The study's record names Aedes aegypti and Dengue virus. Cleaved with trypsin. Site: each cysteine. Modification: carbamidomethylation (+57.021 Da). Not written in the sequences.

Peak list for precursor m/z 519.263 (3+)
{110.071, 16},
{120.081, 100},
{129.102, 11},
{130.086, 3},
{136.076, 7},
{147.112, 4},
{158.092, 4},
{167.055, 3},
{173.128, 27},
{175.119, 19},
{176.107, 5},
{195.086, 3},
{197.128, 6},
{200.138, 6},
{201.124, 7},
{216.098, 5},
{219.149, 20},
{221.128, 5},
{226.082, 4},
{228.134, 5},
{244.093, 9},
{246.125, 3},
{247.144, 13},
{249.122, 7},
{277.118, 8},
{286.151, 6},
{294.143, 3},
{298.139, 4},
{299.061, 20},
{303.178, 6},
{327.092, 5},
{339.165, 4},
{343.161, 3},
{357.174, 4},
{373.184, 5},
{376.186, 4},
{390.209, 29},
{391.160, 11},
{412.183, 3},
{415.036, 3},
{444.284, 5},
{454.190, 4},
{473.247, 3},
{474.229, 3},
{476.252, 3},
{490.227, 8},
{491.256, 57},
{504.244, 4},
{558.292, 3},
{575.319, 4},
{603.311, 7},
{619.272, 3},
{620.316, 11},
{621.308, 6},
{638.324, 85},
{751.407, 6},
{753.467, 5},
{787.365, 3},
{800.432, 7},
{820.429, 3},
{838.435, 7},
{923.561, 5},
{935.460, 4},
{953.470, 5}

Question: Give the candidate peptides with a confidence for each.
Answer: VFENIDSIFTSQR
How sure: almost certain

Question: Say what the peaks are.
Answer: immonium F = 120.081 | y(1)-17 = 158.092 | internal SI-28 = 173.128 | y(1) = 175.119 | internal NI-28 = 200.138 | internal SI = 201.124 | internal SQ = 216.098 | a(2) = 219.149 | internal FT-28 = 221.128 | internal EN-18 = 226.082 | internal NI = 228.134 | internal EN = 244.093 | b(2) = 247.144 | internal FT = 249.122 | internal FE = 277.118 | y(2)-17 = 286.151 | y(2) = 303.178 | internal ENI-18 = 339.165 | internal NID = 343.161 | internal ENI = 357.174 | y(3)-17 = 373.184 | b(3) = 376.186 | y(3) = 390.209 | internal FEN = 391.160 | y(4)-18 = 473.247 | y(4)-17 = 474.229 | b(4) = 490.227 | y(4) = 491.256 | internal FENI = 504.244 | a(5) = 575.319 | b(5) = 603.311 | y(5)-18 = 620.316 | y(5) = 638.324 | y(6) = 751.407 | b(7)-18 = 787.365 | y(7)-18 = 820.429 | y(7) = 838.435 | y(8)-18 = 935.460 | y(8) = 953.470

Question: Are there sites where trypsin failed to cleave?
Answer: None present.